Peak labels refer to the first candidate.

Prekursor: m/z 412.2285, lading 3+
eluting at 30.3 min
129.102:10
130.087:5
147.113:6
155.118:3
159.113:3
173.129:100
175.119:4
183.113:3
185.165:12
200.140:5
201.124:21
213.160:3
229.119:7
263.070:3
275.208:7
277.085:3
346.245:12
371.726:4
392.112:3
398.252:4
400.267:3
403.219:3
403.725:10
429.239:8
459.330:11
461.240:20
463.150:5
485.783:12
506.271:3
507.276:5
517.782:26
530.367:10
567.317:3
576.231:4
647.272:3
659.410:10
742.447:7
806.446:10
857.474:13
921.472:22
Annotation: 147.113 y1+ | 275.208 y2+ | 346.245 y3+ | 459.330 y4+ | 530.367 y5+ | 659.410 y6+ | 806.446 y7+ | 403.725 y7++ | 921.472 y8+ | 461.240 y8++ | 517.782 y9++ | 567.317 y10++ | 201.124 b2+ | 429.239 b4+ | 129.102 y1-H2O+ | 130.087 y1-NH3+ | 742.447 y7-CH4SO+ | 371.726 y7-CH4SO++ | 857.474 y8-CH4SO+ | 485.783 y9-CH4SO++ | 183.113 b2-H2O+ | 173.129 a2+ | 185.165 int(VI-CO) | 200.140 int(AK) | 213.160 int(VI) | 229.119 int(ID) | 263.070 int(DM(ox)) | 277.085 int(M(ox)E) | 392.112 int(DM(ox)E) | 463.150 int(DM(ox)EA)
Best match: TVIDM(ox)EAIAKK
Probability correct: 99%
Modifications: oxidation on M5; Formula: C53H95N13O18S; Intensity explained: 92%; Bonds covered: 10 of 10; Source protein: Large ribosomal subunit protein bL32 (rpmF, Q3ZYG8); Protein positions: 53-63; Order not fixed by the main ion series: none

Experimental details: In terms of species, the sample is from Dehalococcoides mccartyi CBDB1. Enzyme: trypsin.